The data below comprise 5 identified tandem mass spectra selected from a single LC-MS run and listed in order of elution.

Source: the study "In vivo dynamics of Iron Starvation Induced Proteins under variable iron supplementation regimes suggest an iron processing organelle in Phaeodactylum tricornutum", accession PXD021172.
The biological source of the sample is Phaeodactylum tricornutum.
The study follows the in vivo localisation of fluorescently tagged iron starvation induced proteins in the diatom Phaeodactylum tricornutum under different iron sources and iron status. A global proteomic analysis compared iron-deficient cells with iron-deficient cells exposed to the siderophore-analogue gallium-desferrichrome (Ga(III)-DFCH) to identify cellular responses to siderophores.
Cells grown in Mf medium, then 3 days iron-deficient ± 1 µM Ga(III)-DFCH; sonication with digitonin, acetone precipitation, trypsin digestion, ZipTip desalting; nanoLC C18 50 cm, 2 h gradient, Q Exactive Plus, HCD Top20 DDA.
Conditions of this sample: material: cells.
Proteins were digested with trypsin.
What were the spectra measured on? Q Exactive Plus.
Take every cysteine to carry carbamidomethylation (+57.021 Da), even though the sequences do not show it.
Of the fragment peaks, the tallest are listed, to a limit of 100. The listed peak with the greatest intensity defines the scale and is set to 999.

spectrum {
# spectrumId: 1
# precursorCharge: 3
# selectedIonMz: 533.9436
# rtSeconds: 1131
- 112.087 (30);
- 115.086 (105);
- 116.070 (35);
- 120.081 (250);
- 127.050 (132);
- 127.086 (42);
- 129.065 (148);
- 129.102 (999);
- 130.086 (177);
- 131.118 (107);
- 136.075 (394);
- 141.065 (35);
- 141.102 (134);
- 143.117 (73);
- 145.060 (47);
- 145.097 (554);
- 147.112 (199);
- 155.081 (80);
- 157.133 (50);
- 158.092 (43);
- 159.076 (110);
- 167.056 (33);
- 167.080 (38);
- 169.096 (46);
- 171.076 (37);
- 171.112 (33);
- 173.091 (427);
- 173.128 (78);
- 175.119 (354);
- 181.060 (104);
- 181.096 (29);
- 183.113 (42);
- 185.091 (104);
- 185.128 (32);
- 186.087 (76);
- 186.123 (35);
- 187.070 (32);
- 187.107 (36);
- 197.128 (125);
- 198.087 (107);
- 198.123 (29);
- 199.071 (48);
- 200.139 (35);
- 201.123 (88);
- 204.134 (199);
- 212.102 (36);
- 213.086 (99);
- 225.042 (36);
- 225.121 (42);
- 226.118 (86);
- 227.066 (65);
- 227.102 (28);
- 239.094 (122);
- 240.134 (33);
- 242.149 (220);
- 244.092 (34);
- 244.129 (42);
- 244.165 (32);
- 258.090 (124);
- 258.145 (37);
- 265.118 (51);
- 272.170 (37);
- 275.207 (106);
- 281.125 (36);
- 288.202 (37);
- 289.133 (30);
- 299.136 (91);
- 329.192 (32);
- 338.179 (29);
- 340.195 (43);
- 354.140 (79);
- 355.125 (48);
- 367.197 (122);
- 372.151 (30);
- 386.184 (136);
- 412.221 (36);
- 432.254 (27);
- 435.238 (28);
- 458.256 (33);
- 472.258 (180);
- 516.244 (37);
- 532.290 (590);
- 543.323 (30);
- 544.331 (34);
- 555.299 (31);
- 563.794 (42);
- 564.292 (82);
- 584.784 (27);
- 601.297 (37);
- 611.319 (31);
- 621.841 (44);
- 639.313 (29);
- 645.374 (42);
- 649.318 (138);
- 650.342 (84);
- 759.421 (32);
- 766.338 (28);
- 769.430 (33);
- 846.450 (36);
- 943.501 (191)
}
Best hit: TALQQDPSNIPCKK
Confidence in the match: 99%
Could also be: none
Matched peaks: y1-H2O 129.102; y1-NH3 130.086; a2 145.097; y1 147.112; b2-H2O 155.081; b2 173.091; y2 275.207; PSN-H2O internal 281.125; PSN internal 299.136; QQD internal 372.151; PCK internal 386.184; PSNI internal 412.221; y3 435.238; y8²⁺ 472.258; y4 532.290; b6-H2O 639.313; y5 645.374; y11-NH3²⁺ 649.318; y6 759.421; y7 846.450; y8 943.501

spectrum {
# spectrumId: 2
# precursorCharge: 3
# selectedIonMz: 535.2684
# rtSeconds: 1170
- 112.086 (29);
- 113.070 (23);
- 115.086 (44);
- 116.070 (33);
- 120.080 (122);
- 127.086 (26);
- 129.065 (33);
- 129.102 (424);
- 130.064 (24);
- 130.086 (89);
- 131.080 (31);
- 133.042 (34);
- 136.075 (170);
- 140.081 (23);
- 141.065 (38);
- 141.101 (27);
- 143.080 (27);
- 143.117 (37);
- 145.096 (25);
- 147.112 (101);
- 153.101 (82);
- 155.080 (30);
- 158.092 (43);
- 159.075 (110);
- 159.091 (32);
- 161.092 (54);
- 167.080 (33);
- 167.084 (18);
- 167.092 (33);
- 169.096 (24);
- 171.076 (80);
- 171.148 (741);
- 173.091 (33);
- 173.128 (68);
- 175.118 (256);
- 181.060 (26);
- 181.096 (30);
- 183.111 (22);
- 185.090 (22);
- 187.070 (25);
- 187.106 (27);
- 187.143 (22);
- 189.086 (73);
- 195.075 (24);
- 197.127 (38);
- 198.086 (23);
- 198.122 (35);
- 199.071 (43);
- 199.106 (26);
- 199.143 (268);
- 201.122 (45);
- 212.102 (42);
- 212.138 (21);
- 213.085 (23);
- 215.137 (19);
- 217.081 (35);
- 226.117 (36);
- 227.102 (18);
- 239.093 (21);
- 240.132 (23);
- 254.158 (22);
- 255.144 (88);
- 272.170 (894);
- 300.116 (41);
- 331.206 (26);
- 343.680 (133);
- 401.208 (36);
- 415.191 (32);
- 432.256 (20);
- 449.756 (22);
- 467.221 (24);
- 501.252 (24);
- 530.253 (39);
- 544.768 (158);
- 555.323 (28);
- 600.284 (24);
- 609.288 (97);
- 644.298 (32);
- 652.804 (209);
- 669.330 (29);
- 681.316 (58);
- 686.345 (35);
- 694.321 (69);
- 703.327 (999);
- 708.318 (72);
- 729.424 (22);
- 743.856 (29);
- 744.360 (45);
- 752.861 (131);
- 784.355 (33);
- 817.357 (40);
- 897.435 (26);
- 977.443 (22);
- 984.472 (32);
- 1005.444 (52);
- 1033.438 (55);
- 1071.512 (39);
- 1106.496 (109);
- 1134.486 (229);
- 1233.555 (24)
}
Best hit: VVTSESSLDREEPR
Confidence in the match: 99%
Could also be: none
Matched peaks: immonium R-NH3 112.086; y1-NH3 158.092; TS-CO internal 161.092; TS-H2O internal 171.076; a2 171.148; VT-CO internal 173.128; y1 175.118; VT-H2O internal 183.111; TS internal 189.086; SE-H2O internal 199.071; EP-CO internal 199.106; b2 199.143; VT internal 201.122; SE internal 217.081; EP internal 227.102; y2-H2O 254.158; y2-NH3 255.144; y2 272.170; y5²⁺ 343.680; y3 401.208; REE internal 415.191; y8²⁺ 501.252; y4 530.253; y9²⁺ 544.768; y10-H2O²⁺ 600.284; y10²⁺ 609.288; y11²⁺ 652.804; y5-NH3 669.330; y12-H2O²⁺ 694.321; y12²⁺ 703.327; y13-H2O²⁺ 743.856; y13-H2O²⁺ M+1 744.360; y13²⁺ 752.861; y6-NH3 784.355; y7-NH3 897.435; y8-NH3 984.472

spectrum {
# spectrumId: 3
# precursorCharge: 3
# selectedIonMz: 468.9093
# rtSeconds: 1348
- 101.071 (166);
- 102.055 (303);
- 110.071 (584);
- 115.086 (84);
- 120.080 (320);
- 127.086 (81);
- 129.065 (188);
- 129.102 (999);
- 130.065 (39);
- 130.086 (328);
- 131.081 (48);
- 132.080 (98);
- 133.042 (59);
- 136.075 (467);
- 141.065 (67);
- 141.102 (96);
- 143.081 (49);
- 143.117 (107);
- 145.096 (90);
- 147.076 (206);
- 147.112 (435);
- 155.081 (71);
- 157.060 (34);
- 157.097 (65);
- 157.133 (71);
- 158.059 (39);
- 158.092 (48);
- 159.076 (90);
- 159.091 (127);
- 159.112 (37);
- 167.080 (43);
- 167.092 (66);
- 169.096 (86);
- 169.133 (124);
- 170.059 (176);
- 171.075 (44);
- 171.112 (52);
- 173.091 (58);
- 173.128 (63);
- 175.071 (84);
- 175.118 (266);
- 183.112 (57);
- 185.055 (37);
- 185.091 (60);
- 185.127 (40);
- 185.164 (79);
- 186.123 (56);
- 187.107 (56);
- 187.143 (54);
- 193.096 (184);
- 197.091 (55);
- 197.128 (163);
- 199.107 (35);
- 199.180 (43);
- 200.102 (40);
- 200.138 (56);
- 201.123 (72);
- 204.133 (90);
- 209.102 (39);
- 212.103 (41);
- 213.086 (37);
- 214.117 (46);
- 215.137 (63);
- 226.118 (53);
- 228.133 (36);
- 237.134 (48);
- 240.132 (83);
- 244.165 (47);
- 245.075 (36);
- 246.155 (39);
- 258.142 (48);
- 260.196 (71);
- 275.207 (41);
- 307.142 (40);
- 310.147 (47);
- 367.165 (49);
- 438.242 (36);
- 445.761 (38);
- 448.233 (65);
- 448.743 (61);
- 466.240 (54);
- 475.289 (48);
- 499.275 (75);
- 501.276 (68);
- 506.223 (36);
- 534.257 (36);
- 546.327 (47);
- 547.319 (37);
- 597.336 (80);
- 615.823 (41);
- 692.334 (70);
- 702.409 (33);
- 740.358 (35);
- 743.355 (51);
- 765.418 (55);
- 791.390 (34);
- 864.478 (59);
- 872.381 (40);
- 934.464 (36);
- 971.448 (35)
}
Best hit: SSGTAHVNYEVIK
Confidence in the match: 98%
Could also be: none
Matched peaks: immonium E 102.055; immonium H 110.071; y1-H2O 129.102; y1-NH3 130.086; immonium Y 136.075; a2 147.076; y1 147.112; b2-H2O 157.060; b2 175.071; y2 260.196; TAH internal 310.147; y8²⁺ 501.276; VNYE internal 506.223; y11²⁺ 615.823; y6 765.418; y7 864.478

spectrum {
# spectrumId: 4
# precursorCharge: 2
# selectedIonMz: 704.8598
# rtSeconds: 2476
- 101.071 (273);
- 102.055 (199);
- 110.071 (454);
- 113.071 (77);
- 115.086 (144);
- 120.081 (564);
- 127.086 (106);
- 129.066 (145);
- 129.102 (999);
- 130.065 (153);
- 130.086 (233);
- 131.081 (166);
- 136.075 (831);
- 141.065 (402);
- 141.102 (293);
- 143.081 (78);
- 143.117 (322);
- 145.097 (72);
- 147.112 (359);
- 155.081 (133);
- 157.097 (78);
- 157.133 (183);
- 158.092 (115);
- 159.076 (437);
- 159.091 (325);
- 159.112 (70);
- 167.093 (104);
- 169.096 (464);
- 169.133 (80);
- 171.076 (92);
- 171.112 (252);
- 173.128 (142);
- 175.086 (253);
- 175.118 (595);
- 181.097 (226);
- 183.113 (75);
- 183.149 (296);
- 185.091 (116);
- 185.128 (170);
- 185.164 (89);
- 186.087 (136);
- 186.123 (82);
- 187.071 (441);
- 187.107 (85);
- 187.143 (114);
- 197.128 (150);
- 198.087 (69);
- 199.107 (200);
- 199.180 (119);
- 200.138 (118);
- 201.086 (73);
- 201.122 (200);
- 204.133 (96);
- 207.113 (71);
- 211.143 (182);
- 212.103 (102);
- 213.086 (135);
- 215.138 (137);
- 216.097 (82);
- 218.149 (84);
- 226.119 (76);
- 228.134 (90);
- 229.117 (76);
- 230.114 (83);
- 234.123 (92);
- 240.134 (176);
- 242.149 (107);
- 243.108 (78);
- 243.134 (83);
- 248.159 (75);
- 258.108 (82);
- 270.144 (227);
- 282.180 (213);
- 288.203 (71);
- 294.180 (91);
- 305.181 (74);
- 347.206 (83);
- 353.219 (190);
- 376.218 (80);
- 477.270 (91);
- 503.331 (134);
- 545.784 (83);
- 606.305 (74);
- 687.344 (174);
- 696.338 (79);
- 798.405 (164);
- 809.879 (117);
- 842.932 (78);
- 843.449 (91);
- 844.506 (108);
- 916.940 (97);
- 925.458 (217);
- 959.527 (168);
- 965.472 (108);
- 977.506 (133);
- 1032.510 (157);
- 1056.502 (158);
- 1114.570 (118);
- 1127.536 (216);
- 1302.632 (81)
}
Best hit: APIAMGYVETASAK
Confidence in the match: 99%
Could also be: none
Matched peaks: immonium E 102.055; y1-H2O 129.102; y1-NH3 130.086; immonium Y 136.075; a2 141.102; y1 147.112; b2 169.096; y2-H2O 200.138; y2-NH3 201.122; ASA-H2O internal 212.103; y2 218.149; ASA internal 230.114; b3 282.180; y3 305.181; b4 353.219; y4 376.218; y5 477.270; y6 606.305; parent-NH3²⁺ 696.338; y9 925.458; y10 1056.502; y11 1127.536

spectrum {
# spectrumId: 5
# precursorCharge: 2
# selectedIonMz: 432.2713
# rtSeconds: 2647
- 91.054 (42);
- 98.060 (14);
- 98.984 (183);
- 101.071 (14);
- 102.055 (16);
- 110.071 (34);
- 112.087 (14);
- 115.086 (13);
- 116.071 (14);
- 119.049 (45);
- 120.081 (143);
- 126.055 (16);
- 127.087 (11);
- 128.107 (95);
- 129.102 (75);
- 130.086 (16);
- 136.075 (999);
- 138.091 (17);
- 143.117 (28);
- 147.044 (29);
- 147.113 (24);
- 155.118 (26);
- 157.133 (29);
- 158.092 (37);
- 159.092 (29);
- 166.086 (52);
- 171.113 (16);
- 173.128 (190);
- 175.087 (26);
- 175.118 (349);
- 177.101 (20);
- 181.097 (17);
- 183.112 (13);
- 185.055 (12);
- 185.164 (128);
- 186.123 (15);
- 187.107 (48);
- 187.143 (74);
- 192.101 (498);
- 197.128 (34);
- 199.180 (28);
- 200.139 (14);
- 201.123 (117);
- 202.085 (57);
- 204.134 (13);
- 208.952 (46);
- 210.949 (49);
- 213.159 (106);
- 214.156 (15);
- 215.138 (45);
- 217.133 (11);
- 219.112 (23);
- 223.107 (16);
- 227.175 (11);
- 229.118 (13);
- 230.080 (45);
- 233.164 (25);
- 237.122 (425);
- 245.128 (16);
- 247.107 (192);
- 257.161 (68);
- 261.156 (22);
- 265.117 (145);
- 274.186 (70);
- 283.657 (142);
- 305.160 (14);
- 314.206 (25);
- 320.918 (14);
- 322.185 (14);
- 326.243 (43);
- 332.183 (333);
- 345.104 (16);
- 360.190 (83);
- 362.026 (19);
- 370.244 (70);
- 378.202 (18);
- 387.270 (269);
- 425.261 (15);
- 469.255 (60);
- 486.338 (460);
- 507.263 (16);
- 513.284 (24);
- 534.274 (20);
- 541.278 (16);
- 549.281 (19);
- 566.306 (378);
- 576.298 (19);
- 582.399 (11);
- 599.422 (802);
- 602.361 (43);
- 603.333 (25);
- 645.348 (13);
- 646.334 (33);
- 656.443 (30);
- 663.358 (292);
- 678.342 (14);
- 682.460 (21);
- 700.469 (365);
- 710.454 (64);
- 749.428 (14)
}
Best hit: YTLVLVR
Confidence in the match: 99%
Could also be: none
Matched peaks: immonium R-NH3 112.087; immonium Y 136.075; y1-NH3 158.092; y1 175.118; LV-CO internal 185.164; TL-CO internal 187.143; TL-H2O internal 197.128; LV internal 213.159; TL internal 215.138; a2 237.122; b2-H2O 247.107; y2-NH3 257.161; b2 265.117; y2 274.186; TLV internal 314.206; LVL internal 326.243; b3-H2O 360.190; y3-NH3 370.244; b3 378.202; y3 387.270; y4 486.338; y5-NH3 582.399; y5 599.422; y6-H2O 682.460; y6 700.469